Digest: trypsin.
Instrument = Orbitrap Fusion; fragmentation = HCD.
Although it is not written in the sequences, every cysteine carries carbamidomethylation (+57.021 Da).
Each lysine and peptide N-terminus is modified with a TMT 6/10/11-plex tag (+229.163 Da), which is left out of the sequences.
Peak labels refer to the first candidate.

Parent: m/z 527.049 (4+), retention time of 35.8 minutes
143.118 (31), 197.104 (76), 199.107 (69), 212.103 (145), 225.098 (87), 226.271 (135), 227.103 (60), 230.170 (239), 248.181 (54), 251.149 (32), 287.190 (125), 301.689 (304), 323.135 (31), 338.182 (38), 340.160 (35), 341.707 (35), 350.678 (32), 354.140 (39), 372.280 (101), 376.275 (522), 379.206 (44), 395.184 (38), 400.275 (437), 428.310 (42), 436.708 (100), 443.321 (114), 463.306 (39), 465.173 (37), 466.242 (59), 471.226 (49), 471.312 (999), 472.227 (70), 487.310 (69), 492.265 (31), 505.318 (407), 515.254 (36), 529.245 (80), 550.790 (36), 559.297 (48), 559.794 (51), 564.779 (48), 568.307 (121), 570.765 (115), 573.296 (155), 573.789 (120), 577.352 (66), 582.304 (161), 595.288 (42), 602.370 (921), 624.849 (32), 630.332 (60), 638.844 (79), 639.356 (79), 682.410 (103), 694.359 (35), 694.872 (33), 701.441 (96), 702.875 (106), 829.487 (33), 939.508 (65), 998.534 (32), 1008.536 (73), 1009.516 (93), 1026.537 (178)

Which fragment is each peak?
{"376.275": "y1 +K", "505.318": "y2 +E", "602.370": "y3 +P", "301.689": "y3^2", "701.441": "y4 +V", "287.190": "b1 +G", "400.275": "b2 +L", "471.312": "b3 +A", "682.410": "b5 +PN", "939.508": "b7 +QE", "1026.537": "b8 +S", "582.304": "b9^2 +H", "638.844": "b10^2 +L", "702.875": "b11^2 +Q", "487.310": "y2-H2O", "639.356": "y9-H2O^2", "1008.536": "b8-H2O", "1009.516": "b8-NH3", "573.296": "b9-H2O^2", "573.789": "b9-NH3^2", "630.332": "b10-NH3^2", "694.359": "b11-NH3^2", "372.280": "a2", "443.321": "a3", "197.104": "internal SH-CO", "199.107": "internal PE-CO", "212.103": "internal PN", "225.098": "internal SH", "227.103": "internal PE", "251.149": "internal HL", "338.182": "internal SHL", "340.160": "internal PNQ", "354.140": "internal ESH", "379.206": "internal HLQ", "466.242": "internal SHLQ", "230.170": "whole tag"}

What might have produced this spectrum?
GLAPNQESHLQVPEK
Confidence in the match: confident

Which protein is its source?
Transforming acidic coiled-coil-containing protein 2 (TACC2, O95359), residues 2598 to 2612.

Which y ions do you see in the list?
y1, y2, y3 and y4.

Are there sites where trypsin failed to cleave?
No, none.